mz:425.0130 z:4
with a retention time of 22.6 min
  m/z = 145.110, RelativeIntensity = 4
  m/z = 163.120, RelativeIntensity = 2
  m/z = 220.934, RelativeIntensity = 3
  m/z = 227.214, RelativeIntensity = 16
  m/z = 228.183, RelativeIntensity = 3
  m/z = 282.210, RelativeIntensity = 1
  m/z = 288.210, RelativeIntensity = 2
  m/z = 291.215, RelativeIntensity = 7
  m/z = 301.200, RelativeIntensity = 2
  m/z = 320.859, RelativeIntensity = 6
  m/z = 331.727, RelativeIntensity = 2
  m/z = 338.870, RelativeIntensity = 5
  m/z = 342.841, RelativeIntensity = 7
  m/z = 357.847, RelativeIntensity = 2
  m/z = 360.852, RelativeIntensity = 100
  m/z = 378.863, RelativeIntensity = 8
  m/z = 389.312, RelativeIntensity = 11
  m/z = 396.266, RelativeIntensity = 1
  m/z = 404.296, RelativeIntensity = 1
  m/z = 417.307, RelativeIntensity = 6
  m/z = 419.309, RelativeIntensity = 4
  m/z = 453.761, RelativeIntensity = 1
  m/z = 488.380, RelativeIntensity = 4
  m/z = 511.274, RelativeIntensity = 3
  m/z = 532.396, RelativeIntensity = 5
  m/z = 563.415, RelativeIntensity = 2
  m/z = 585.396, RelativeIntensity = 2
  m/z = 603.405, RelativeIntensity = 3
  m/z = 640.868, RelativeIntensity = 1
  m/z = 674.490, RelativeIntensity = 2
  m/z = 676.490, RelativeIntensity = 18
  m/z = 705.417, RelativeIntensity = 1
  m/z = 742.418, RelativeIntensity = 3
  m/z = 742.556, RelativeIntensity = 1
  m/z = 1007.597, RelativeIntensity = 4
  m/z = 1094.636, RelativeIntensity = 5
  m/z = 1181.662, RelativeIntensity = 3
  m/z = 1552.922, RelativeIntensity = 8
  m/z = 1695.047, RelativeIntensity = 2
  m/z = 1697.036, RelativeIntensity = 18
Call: (+144.10)-K(+144.10)VSSSEDLK(+144.10)K(+144.10) (confidence 0.99)
Modified residues: an iTRAQ 4-plex tag on the N-terminus, an iTRAQ 4-plex tag on K1, an iTRAQ 4-plex tag on K9 and an iTRAQ 4-plex tag on K10
Intensity explained: 34%
Bond coverage: 8 of 9
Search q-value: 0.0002
Organism: Neisseria gonorrhoeae
Neutral mass: 1696.023 Da
Order taken from the database: S5-E6
Interpreted peaks: 291.215: y1 | 563.415: y2 | 282.210: y2(2+) | 676.490: y3 | 396.266: y4(2+) | 1007.597: y6 | 1094.636: y7 | 1181.662: y8 | 640.868: y9(2+) | 417.307: b1 | 603.405: b3 | 453.761: b6(2+) | 511.274: b7(2+) | 585.396: b3-H2O | 389.312: a1 | 488.380: a2 | 1697.036: parent | 145.110: whole tag

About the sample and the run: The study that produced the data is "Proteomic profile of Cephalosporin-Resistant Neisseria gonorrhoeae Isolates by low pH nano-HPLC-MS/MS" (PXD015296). The material is from Neisseria gonorrhoeae. The study compares the whole-cell proteomes of three extended-spectrum cephalosporin-resistant Neisseria gonorrhoeae clinical isolates with the susceptible reference strain ATCC 49226 to explore resistance mechanisms. All four strains were labelled with iTRAQ 4plex, mixed, and fractionated by high-pH reversed-phase chromatography before low-pH nano-LC-MS/MS. Experimental condition: material: cells; medium: GC agar; time: 20 h growth; extract: whole-cell lysate, tryptic peptides; itraq channels: reference strain ATCC 49226 (114) and three cephalosporin-resistant clinical isolates (115, 116, 117). Protease for the digest: trypsin. Acquisition instrument: Q Exactive.